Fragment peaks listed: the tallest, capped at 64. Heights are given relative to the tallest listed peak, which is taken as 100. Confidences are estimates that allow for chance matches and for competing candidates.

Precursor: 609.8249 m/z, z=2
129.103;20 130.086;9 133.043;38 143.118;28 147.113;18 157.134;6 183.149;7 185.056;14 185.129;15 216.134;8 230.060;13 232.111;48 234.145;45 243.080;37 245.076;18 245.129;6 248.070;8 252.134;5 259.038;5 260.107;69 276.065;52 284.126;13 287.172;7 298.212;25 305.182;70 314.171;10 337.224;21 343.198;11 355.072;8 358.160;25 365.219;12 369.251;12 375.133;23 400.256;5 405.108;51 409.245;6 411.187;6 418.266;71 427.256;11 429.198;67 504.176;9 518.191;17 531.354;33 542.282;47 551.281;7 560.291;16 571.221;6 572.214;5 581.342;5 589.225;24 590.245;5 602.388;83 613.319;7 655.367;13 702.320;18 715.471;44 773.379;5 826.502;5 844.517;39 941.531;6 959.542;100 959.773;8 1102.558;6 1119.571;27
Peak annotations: y9 (959.542) | y6 (602.388) | y4 (418.266) | y3 (305.182) | b2 (260.107) | int(DEIA) (429.198) | int(C[Carbamidomethyl]D) (276.065) | int(C[Carbamidomethyl]DE) (405.108) | a2 (232.111) | y2 (234.145) | y7 (715.471) | y8 (844.517) | Imm-C(cam) (133.043) | y5 (531.354) | y10 (1119.571) | int(IAI) (298.212) | int(DEI) (358.160) | b3 (375.133) | y1-H2O (129.103) | int(DE) (245.076) | y1 (147.113) | int(C[Carbamidomethyl]DEI) (518.191) | y10++ (560.291) | int(IA) (185.129) | int(AIIA) (369.251) | int(EIAI) (427.256) | int(EIA) (314.171) | y1-NH3 (130.086) | b4 (504.176) | y2-H2O (216.134) | int(C[Carbamidomethyl]D-CO) (248.070) | y10-H2O++ (551.281) | y3-H2O (287.172) | y9-H2O (941.531) | int(IA-CO) (157.134) | y8-H2O (826.502) | y4-H2O (400.256)
Best hit: VC[Carbamidomethyl]DEIAIIASK (99%)
PTMs: carbamidomethylation on C2
Monoisotopic mass: 1217.6326 Da
Share of listed intensity explained: 77%
Backbone bonds with an ion: 10 of 10
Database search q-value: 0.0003
Observed mass: 1217.635 Da

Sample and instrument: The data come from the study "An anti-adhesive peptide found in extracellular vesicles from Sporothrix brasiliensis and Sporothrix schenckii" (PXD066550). The sample comes from Sporothrix sp. Proteins were subjected to digestion with trypsin. Recorded with HCD fragmentation (instrument: Orbitrap Exploris 480).